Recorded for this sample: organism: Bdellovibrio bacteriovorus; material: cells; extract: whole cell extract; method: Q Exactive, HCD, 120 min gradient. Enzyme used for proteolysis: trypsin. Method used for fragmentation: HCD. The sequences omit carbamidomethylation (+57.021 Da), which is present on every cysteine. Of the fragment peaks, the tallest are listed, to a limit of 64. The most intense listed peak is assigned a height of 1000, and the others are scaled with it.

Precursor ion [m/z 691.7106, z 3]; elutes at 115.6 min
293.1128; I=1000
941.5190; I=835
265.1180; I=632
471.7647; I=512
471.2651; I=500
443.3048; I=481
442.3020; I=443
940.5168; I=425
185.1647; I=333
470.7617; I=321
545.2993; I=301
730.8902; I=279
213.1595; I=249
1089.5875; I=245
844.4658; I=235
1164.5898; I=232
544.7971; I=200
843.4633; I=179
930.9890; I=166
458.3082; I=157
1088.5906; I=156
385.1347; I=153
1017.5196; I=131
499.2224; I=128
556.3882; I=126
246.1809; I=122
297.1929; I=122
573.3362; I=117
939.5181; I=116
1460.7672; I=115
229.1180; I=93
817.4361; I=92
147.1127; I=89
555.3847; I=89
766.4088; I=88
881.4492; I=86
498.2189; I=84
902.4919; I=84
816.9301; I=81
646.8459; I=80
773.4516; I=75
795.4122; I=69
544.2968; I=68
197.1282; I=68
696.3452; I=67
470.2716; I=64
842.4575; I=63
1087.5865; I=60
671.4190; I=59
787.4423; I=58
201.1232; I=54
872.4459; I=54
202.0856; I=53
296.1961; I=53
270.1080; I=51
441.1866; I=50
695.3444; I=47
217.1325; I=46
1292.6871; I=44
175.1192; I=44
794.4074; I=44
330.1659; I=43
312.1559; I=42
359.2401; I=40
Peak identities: 175.1192: y1 +R, 359.2401: y3 +AL, 458.3082: y4 +V, 573.3362: y5 +D, 773.4516: y7 +SI, 902.4919: y8 +E, 1017.5196: y9 +D, 1164.5898: y10 +F, 1292.6871: y11 +K, 646.8459: y11^2+, 1460.7672: y13 +PA, 730.8902: y13^2+, 766.4088: y14^2+ +A, 816.9301: y15^2+ +T, 881.4492: y16^2+ +E, 930.9890: y17^2+ +V, 213.1595: b2 +LV, 872.4459: y16-18^2+, 185.1647: a2, 297.1929: int(PAK), 312.1559: int(VET-18), 330.1659: int(VET), 817.4361: y15^2+ isotope
Top hit: LVVETAPAKFDESIDVALR, 99%
Theoretical neutral mass: 2072.1154 Da
Error: -2.6 ppm
Explained intensity: 25%
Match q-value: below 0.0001
Source protein: Large ribosomal subunit protein uL1 (rplA, Q6MJ04)
Residues: 27-45
Order not shown by the fragments: L1-V2, P7-A8, S13-I14, A17-L18